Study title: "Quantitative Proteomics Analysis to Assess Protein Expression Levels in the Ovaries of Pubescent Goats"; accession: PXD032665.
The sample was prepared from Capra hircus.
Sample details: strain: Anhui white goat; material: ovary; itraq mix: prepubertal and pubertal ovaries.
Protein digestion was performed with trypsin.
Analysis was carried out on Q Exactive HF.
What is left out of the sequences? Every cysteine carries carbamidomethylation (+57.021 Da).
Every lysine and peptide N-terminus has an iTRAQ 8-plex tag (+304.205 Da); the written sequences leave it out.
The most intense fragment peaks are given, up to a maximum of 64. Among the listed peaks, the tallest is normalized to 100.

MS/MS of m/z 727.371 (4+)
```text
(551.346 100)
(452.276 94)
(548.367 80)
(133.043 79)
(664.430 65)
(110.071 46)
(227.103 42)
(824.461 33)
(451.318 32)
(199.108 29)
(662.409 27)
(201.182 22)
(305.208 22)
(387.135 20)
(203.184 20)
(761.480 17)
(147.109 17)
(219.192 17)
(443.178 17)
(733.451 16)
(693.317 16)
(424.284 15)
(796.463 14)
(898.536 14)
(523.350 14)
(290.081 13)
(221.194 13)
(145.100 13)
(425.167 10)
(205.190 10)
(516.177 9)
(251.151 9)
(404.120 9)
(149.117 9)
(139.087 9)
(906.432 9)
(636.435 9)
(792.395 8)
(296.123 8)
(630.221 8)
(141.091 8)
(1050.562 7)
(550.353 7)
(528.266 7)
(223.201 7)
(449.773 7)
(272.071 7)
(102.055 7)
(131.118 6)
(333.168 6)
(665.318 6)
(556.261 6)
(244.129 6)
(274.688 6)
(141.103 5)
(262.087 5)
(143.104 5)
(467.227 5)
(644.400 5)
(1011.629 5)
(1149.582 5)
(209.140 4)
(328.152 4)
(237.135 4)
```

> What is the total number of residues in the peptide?
19 amino acid residues.

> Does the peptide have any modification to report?
No modifications to list.

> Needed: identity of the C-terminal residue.
Lysine, symbol K.

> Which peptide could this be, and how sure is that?
FVLCPECENPETDLHVNPK
Probability correct: 99%

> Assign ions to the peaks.
102.055 -> Imm-E; 110.071 -> Imm-H; 133.043 -> Imm-C(cam); 199.108 -> PE-CO internal; 209.140 -> HV-CO internal; 227.103 -> PE internal; 237.135 -> HV internal; 251.151 -> LH internal; 262.087 -> EC-CO internal; 272.071 -> EC-H2O internal; 274.688 -> y2(2+); 290.081 -> EC internal; 328.152 -> PET internal; 404.120 -> CEN internal; 424.284 -> a1; 443.178 -> PETD internal; 449.773 -> y5(2+); 451.318 -> y1; 452.276 -> b1; 516.177 -> PECE internal; 523.350 -> a2; 548.367 -> y2; 551.346 -> b2; 556.261 -> PETDL internal; 636.435 -> a3; 644.400 -> y3-H2O; 662.409 -> y3; 664.430 -> b3; 693.317 -> PETDLH internal; 761.480 -> y4; 796.463 -> a4; 824.461 -> b4; 898.536 -> y5; 1011.629 -> y6; 1050.562 -> b6

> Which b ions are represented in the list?
b1, b2, b3, b4 and b6.

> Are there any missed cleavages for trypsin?
Zero missed sites.

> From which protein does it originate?
Eukaryotic translation initiation factor 5 (EIF5, A0A452FHV2), residues 96 to 114; the same sequence is also encoded elsewhere (other genes: 1).

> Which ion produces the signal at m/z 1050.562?
The annotation at m/z 1050.562 is b6, which stands for the first 6 residues (FVLCPE), charge 1+.